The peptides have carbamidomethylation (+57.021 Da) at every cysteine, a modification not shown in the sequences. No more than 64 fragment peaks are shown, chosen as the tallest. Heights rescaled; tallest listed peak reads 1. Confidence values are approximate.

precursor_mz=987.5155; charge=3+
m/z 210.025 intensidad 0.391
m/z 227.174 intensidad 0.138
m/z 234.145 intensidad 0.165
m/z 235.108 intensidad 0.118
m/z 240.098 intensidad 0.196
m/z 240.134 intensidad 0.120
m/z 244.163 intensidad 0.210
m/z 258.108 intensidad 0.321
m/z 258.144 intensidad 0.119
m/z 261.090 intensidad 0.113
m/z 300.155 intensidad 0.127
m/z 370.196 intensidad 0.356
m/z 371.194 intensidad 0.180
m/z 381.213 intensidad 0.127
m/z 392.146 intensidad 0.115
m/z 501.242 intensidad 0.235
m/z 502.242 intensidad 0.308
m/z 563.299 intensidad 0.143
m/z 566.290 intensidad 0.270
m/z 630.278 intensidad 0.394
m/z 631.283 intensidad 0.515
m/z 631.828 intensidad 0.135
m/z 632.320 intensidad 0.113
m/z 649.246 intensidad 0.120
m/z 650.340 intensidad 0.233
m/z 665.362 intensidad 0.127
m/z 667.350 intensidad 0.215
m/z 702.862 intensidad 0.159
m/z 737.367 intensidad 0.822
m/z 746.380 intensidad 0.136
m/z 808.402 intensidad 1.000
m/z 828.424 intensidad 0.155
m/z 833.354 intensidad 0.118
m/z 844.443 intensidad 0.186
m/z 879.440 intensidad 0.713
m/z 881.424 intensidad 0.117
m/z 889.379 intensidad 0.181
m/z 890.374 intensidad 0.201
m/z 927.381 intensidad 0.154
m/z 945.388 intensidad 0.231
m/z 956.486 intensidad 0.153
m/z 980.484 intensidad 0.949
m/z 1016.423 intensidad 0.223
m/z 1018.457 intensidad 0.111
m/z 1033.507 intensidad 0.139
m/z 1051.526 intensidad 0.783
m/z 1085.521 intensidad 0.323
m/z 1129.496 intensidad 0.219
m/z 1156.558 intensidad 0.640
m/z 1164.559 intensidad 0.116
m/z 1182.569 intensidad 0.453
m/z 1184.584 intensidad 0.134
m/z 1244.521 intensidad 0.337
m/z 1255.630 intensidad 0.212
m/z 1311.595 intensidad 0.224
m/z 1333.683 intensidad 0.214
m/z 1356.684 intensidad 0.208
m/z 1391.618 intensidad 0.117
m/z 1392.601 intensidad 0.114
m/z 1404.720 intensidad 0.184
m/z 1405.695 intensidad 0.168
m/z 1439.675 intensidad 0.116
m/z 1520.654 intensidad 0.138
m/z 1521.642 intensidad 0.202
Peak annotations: 234.15 y2 +SK, 381.21 y3 +F, 566.29 y5 +NA, 665.36 y6 +V, 828.42 y7 +Y, 956.49 y8 +Q, 1085.52 y9 +E, 1156.56 y10 +A, 1255.63 y11 +V, 1356.68 y12 +T, 227.17 b2 +IL, 631.83 b13(2+), 1333.68 b14 +A, 667.35 b14(2+), 1404.72 b15 +A, 702.86 b15(2+), 746.38 b16(2+) +S, 737.37 b16-H2O(2+), 844.44 b18-H2O(2+), 258.11 int(DAA), 300.16 int(VAE)
Candidate: ILASALAQHNGDAAASLTVAEQYVNAFSK 90%
Calculated monoisotopic mass: 2959.5039 Da | Matched intensity: 31% | Cleavages seen: 15 of 28 | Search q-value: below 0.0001 | Observed mass: 2959.525 Da | Order taken from the database: A3-A13, N25-A26, S28-K29

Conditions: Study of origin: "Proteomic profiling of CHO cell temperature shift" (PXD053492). Sample species: Cricetulus griseus. Recorded for this sample: strain: CHO-K1 (monoclonal antibody producing); material: cells; medium: SFM-II; treatment: 37 °C (no shift). Proteolysis was carried out with trypsin. Fragmentation by HCD; spectra measured on Orbitrap Eclipse.